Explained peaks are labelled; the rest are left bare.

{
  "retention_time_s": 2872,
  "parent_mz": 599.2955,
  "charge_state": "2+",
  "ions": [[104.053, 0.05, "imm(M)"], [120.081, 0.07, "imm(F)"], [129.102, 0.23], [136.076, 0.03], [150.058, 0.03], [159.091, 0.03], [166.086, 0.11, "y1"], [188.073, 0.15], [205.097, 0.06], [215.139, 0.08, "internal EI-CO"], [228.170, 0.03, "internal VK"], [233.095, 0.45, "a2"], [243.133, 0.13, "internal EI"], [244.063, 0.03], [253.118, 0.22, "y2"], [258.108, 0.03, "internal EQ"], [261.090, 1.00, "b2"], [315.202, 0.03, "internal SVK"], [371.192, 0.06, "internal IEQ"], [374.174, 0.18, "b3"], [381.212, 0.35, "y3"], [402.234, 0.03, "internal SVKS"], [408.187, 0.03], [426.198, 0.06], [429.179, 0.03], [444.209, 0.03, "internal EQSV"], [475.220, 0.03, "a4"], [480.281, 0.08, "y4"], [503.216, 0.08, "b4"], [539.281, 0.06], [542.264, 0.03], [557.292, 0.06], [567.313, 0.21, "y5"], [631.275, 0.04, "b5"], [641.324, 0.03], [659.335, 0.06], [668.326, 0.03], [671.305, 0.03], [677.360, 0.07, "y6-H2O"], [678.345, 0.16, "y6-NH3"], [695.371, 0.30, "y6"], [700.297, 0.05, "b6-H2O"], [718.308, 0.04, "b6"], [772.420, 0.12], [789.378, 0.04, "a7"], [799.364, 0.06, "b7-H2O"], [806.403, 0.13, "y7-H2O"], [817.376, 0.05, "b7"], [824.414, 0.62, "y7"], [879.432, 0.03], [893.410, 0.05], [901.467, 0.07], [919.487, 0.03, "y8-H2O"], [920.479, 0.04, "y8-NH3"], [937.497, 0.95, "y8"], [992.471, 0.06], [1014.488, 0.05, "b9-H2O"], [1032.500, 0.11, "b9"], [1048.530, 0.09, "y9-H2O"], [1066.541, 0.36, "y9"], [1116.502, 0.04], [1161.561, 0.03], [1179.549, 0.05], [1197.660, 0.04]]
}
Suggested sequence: MEIEQSVKSF (confidence 0.99)
Precursor mass error: +1.4 ppm; Explained intensity: 82%; Bond coverage: 9 of 9; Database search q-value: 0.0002; Protein: Keratinocyte-associated transmembrane protein 2 (KCT2, Q8NC54); Location: 176-185; Taxon: Homo sapiens; Observed mass: 1196.576 Da; Order not fixed by the main ion series: none

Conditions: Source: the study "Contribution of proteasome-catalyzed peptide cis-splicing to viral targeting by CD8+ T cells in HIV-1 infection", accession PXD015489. Organism: Homo sapiens. Experimental condition: strain: C8166; material: T cell line cells; treatment: uninfected; extract: HLA class I-bound peptides (W6/32 immunoprecipitation). The peptides were not produced by a protease digestion step. Analysis was carried out on Orbitrap Fusion Lumos.